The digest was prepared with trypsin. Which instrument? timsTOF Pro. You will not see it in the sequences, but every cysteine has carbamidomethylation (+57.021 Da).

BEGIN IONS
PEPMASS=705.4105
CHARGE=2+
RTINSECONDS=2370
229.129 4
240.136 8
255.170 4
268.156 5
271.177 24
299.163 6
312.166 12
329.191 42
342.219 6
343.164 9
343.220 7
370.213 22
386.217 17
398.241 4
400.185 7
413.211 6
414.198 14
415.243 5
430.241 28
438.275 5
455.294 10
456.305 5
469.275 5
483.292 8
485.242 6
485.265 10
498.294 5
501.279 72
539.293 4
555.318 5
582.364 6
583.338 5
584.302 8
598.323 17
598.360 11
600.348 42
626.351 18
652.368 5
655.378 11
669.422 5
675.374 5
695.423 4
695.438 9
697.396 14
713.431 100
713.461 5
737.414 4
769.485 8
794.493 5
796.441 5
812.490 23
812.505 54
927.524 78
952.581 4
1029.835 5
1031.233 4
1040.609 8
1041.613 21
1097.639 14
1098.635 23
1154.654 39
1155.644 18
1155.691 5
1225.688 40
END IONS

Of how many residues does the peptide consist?
Residue count: 15.

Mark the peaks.
329.19 is y3 +PGR | 430.24 is y4 +T | 501.28 is y5 +A | 600.35 is y6 +V | 713.43 is y7 +L | 812.51 is y8 +V | 927.52 is y9 +D | 1040.61 is y10 +I | 1097.64 is y11 +G | 1154.65 is y12 +G | 1225.69 is y13 +A | 370.21 is b5 | 483.29 is b6 +I | 598.32 is b7 +D | 697.40 is b8 +V | 312.17 is y3-NH3 | 413.21 is y4-NH3 | 695.42 is y7-H2O | 794.49 is y8-H2O | 398.24 is y8-NH3(2+) | 343.16 is internal GGID

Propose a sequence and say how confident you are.
ALAGGIDVLVATPGR
P(correct): 0.99

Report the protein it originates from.
DEAD-box ATP-dependent RNA helicase RhpA (CCNA_00878, A0A0H3C5T6), residues 121 to 135.

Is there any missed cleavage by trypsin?
None were missed.

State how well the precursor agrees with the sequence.
The m/z calculates to 705.4092, so the error is +1.9 ppm.